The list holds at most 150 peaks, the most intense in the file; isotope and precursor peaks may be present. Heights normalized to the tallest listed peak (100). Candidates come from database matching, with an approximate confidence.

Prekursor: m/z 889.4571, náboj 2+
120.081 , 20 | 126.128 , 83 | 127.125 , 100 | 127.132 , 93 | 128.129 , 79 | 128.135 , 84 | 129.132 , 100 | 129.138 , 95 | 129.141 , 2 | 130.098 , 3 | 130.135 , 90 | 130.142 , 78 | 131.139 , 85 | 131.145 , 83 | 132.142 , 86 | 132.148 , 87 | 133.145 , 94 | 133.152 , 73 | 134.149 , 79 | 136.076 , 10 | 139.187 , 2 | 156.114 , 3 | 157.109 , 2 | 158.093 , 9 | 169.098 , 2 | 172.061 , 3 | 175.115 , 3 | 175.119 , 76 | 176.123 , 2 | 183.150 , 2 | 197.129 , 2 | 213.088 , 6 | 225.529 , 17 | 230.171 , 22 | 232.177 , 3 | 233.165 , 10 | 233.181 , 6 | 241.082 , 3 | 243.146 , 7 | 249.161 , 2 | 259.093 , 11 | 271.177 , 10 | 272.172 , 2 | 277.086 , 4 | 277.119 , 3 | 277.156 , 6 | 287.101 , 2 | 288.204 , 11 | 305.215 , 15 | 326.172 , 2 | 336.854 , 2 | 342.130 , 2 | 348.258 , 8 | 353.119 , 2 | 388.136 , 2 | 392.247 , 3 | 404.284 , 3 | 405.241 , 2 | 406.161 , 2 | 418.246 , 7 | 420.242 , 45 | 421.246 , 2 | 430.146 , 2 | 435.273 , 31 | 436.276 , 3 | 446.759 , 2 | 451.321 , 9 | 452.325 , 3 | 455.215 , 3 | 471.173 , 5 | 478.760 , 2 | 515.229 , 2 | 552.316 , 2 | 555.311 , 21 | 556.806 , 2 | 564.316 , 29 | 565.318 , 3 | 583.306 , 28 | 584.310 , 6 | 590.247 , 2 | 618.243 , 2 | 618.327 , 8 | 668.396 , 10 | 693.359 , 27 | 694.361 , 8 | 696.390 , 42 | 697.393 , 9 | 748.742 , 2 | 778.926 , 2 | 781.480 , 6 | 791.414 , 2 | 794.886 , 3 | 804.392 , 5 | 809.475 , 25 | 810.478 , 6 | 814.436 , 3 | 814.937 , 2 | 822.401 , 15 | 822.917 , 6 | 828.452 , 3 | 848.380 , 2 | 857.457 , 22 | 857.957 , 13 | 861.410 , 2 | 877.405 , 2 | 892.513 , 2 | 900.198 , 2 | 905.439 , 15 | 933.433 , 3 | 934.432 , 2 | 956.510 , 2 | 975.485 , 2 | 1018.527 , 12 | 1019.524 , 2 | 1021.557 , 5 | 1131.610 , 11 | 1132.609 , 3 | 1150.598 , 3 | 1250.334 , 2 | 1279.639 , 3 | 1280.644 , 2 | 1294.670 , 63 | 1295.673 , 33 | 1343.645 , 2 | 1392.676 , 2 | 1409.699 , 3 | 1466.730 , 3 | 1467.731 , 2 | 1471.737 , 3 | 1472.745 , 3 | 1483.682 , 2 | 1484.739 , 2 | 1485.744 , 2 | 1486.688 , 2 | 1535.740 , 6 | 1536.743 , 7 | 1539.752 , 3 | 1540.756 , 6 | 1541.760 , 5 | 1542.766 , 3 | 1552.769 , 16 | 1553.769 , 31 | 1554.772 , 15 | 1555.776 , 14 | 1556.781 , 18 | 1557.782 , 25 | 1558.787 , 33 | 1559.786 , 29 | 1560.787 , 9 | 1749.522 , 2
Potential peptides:
- (+304.21)-DYLLM(+15.99)EEEFIR (prob. 0.99)
PTMs: a TMTpro tag on the N-terminus and oxidation on M5; Error: +3.8 ppm; Matched intensity: 83%; Bonds covered: 10 of 10; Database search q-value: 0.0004; Protein: 26S proteasome regulatory subunit 4 (Psmc1, P62193); Location: 70-80; Protein's organism: Rattus norvegicus
Peak identities:
ion	m/z
tag reporter	129.132
tag reporter	127.125
tag reporter	129.138
tag reporter	133.145
tag reporter	127.132
tag reporter	130.135
tag reporter	132.148
tag reporter	132.142
tag reporter	131.139
tag reporter	128.135
tag reporter	131.145
tag reporter	126.128
tag reporter	134.149
tag reporter	128.129
tag reporter	130.142
y1	175.119
tag reporter	133.152
y10-CH4SO	1294.670
b1	420.242
b3	696.390
y10-CH4SO isotope	1295.673
y3	435.273
y4	564.316
b2	583.306
y5	693.359
b4	809.475
p-CH4SO++	857.457
a2	555.311
immonium F	120.081
y6	822.401
whole tag	305.215
y7-CH4SO	905.439
p-CH4SO++ isotope	857.957
y8-CH4SO	1018.527
y9-CH4SO	1131.610
int. EE	259.093
y2	288.204
a3	668.396
y2-NH3	271.177
immonium Y	136.076
y1-NH3	158.093
b3 isotope	697.393
y5 isotope	694.361
y3-NH3	418.246
a4	781.480
int. YL	277.156
b4 isotope	810.478
b2 isotope	584.310
y6-H2O	804.392
b6-CH4SO	1021.557
int. M(+15.99)E	277.086
b7-CH4SO	1150.598
y4 isotope	565.318
y3 isotope	436.276
int. EE-H2O	241.082
b8-CH4SO	1279.639
int. EF	277.119
a1	392.247
y9-CH4SO isotope	1132.609
b5	956.510
int. EEF	406.161
tag reporter	129.141
b5-CH4SO	892.513
b8	1343.645
y8-CH4SO isotope	1019.524
int. EEE	388.136
b8-CH4SO isotope	1280.644
y1-H2O	157.109
b1 isotope	421.246
y1 isotope	176.123
int. YL-CO	249.161

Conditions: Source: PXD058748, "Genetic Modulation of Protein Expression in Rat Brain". organism=Rattus norvegicus. Sample details: material: whole brain. Cleavage enzyme: trypsin. Measured on Orbitrap Fusion (HCD).